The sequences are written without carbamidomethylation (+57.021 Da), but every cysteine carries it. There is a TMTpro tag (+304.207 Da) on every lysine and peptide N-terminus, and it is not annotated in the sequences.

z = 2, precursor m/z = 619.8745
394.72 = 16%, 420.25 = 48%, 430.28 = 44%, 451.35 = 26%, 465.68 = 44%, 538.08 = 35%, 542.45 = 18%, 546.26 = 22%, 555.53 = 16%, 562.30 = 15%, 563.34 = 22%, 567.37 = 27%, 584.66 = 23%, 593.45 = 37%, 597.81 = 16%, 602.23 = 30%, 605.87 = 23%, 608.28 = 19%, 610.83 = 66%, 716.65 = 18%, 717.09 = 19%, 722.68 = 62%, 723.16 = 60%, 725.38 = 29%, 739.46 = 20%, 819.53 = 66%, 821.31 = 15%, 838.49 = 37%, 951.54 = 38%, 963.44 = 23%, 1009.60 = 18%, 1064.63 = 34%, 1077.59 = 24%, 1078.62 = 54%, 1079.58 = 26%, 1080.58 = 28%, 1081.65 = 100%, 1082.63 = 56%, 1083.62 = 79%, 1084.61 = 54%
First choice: DAAYLLLR 99%
Mods: only the fixed ones
Error: -0.9 ppm
Intensity explained: 24%
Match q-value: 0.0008
From protein: Transferase (KY5_1644c, A0A291Q4Z4)
Explained peaks:
394.72 = 16% <unassigned>, 420.25 = 48% <b1>, 430.28 = 44% <unassigned>, 451.35 = 26% <unassigned>, 465.68 = 44% <unassigned>, 538.08 = 35% <unassigned>, 542.45 = 18% <unassigned>, 546.26 = 22% <unassigned>, 555.53 = 16% <unassigned>, 562.30 = 15% <b3>, 563.34 = 22% <unassigned>, 567.37 = 27% <unassigned>, 584.66 = 23% <unassigned>, 593.45 = 37% <unassigned>, 597.81 = 16% <unassigned>, 602.23 = 30% <unassigned>, 605.87 = 23% <unassigned>, 608.28 = 19% <unassigned>, 610.83 = 66% <precursor-H2O^2>, 716.65 = 18% <unassigned>, 717.09 = 19% <unassigned>, 722.68 = 62% <unassigned>, 723.16 = 60% <unassigned>, 725.38 = 29% <b4>, 739.46 = 20% <unassigned>, 819.53 = 66% <y7>, 821.31 = 15% <unassigned>, 838.49 = 37% <b5>, 951.54 = 38% <b6>, 963.44 = 23% <unassigned>, 1009.60 = 18% <unassigned>, 1064.63 = 34% <b7>, 1077.59 = 24% <unassigned>, 1078.62 = 54% <unassigned>, 1079.58 = 26% <unassigned>, 1080.58 = 28% <unassigned>, 1081.65 = 100% <unassigned>, 1082.63 = 56% <unassigned>, 1083.62 = 79% <unassigned>, 1084.61 = 54% <unassigned>

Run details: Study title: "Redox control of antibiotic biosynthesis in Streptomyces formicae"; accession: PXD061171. Origin (species): Streptomyces formicae. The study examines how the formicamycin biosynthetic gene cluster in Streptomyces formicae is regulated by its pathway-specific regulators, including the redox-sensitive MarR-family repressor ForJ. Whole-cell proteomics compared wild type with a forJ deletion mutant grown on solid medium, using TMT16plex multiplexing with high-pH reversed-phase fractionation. Conditions of this sample: material: whole-cell biomass; medium: SFM agar; time: 5 days growth. Protease: trypsin. Run on Orbitrap Eclipse, fragmented with CID. Low-resolution MS/MS; allow 0.5 m/z on fragment masses.